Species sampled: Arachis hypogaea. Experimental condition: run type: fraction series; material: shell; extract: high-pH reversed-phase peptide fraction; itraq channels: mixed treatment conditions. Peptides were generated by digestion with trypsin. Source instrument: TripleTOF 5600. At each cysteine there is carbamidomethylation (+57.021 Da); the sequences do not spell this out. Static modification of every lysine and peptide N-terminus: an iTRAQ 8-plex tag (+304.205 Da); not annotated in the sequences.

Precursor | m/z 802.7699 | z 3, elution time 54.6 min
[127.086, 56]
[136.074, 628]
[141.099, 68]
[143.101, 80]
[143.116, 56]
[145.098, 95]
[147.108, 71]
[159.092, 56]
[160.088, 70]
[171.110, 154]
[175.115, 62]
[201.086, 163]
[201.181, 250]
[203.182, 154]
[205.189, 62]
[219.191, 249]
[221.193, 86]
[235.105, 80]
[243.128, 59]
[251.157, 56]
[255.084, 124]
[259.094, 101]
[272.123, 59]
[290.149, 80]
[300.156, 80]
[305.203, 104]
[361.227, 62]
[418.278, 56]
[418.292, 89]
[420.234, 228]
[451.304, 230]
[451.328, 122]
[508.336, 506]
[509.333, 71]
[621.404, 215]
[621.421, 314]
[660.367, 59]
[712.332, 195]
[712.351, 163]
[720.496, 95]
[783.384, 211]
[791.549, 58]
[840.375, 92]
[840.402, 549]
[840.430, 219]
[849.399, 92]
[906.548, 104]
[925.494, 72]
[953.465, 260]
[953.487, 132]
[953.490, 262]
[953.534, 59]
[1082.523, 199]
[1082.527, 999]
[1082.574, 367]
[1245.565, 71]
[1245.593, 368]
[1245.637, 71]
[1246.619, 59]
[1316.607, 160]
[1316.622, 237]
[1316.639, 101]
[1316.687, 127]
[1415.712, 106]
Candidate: DYEAGLEYAVAEAVLGK, probability 0.99
Modified residues: only the fixed ones
Elemental formula: C95[13C]14H172N24[15N]2O34
Share of listed intensity explained: 46%
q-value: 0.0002
Precursor neutral mass: 2405.288 Da
Labelled peaks: [(508.336, "y2"), (621.421, "y3"), (720.496, "y4"), (420.234, "b1"), (712.351, "b3"), (783.384, "b4"), (840.402, "b5"), (953.487, "b6"), (1082.527, "b7"), (1245.593, "b8"), (1316.639, "b9"), (1415.712, "b10"), (925.494, "a6"), (201.086, "internal-EA"), (235.105, "internal-YA"), (272.123, "internal-AEA"), (300.156, "internal-GLE"), (136.074, "immonium Y")]